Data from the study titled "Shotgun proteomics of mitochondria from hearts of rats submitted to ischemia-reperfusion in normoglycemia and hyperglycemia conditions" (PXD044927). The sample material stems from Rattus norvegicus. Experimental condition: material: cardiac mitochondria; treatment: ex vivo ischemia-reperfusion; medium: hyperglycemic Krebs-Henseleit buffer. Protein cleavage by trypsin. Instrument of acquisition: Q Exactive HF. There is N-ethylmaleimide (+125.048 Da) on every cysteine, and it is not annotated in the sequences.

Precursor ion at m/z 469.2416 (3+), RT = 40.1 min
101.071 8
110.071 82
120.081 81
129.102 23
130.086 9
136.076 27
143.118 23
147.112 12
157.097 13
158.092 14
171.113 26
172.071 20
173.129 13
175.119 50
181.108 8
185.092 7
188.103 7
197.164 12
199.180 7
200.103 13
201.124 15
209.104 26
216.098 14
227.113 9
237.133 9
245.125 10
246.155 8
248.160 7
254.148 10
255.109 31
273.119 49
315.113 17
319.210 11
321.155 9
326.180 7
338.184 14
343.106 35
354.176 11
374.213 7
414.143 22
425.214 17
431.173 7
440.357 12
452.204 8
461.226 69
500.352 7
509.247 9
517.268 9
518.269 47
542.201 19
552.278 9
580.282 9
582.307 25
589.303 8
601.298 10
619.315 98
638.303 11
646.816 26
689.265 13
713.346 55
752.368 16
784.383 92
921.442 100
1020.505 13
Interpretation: LGNTVHAMIMYR
Probability: 99%
Molecular formula: C61H100N18O16S2 | Error: +1.7 ppm | Share of listed intensity explained: 57% | Source protein: Carnitine O-palmitoyltransferase 1, muscle isoform (Cpt1b, Q63704) | Protein positions: 274-285 | Species: Rattus norvegicus | Observed mass: 1404.703 Da | Order not fixed by the main ion series: N3-T4, I9-M10
Explained peaks:
110.071,imm H
136.076,imm Y
143.118,a2
158.092,y1-17
171.113,b2
172.071,GN internal
173.129,TV-28 internal
175.119,y1
181.108,HA-28 internal
188.103,NT-28 internal
201.124,TV internal
209.104,HA internal
216.098,NT internal
237.133,VH internal
255.109,GNT-18 internal
273.119,GNT internal
321.155,y2-17
338.184,y2
461.226,y7^2
552.278,y9-18^2
582.307,y4
638.303,y11-17^2
646.816,y11^2
713.346,y5
784.383,y6
921.442,y7
1020.505,y8
Apparently also in the isolation window: NCAQFVTGSQAR, charge 3, m/z 469.55; its peaks: y2 246.155, b2 343.106, y3 374.213, b3 414.143, y5 518.269, b4 542.201, y6 619.315